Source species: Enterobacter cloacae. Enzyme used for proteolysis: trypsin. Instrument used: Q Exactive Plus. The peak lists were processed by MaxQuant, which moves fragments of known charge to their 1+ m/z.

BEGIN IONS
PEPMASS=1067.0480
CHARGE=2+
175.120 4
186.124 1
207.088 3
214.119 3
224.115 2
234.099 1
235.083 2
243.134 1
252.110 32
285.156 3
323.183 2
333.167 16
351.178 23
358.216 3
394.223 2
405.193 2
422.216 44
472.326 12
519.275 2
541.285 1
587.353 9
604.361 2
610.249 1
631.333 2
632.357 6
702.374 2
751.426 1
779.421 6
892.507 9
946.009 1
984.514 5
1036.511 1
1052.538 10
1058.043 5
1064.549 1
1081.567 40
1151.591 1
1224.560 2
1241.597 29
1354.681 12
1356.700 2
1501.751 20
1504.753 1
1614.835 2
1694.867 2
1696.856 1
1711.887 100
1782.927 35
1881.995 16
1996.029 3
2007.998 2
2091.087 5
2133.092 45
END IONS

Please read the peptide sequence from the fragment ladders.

Precursor m/z = 1067.0480, charge = 2+, neutral mass = 2132.081 Da.

Take water plus a proton (19.018) as the start and read the y series from the C-terminus:
y1 175.120: +156.102 = R
y 472.326: +297.206 = residues left unassigned
y 587.353: +115.027 = D
y 702.374: +115.021 = D
y 984.514: +282.140 = residues left unassigned
y 1081.567: +97.053 = P
y 1241.597: +160.030 = C(+57.02)
y 1354.681: +113.084 = L/I
y 1501.751: +147.070 = F
y 1614.835: +113.084 = L/I
y 1711.887: +97.052 = P
y 1782.927: +71.040 = A
y 1881.995: +99.068 = V
y 1996.029: +114.034 = N
How far from the last y ion to MH+? 137.06 = H

The b ladder begins at 1.007 (a proton) and is read from the N-terminus:
b2 252.110: +251.103 = a mass that would fit H + N
b3 351.178: +99.068 = V
b4 422.216: +71.038 = A
b6 632.357: +210.141 = a mass that would fit L/I + P
b7 779.421: +147.064 = F
b8 892.507: +113.086 = L/I
b9 1052.538: +160.031 = C(+57.02)

Partial sequence: HNVAPLFLC(+57.02)P<gap 282.140>DD<gap 297.206>R. Each L may be isoleucine.

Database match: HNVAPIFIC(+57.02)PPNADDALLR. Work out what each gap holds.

282.140 Da is PNA, whose residues add up to 282.133.
297.206 Da is ALL, whose residues add up to 297.205.
Whole peptide: calculated 2132.084 Da, measured 2132.081.

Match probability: 99%
Matched peaks: {"175.120": "y1", "186.124": "NV-CO internal", "214.119": "NV internal", "224.115": "a2", "234.099": "b2-H2O", "235.083": "b2-NH3", "252.110": "b2", "285.156": "NVA internal", "323.183": "a3", "333.167": "b3-H2O", "351.178": "b3", "358.216": "PIF internal", "394.223": "a4", "405.193": "b4-NH3", "422.216": "b4", "472.326": "y4", "541.285": "y10++", "587.353": "y5", "604.361": "a6", "610.249": "PPNADD internal", "631.333": "PIFIC(+57.02) internal", "632.357": "b6", "702.374": "y6", "751.426": "a7", "779.421": "b7", "892.507": "b8", "984.514": "y9", "1052.538": "b9", "1058.043": "precursor-H2O++", "1064.549": "y10-NH3", "1081.567": "y10", "1224.560": "y11-NH3", "1241.597": "y11", "1354.681": "y12", "1501.751": "y13", "1614.835": "y14", "1694.867": "y15-NH3", "1711.887": "y15", "1782.927": "y16", "1881.995": "y17", "1996.029": "y18", "2133.092": "precursor"}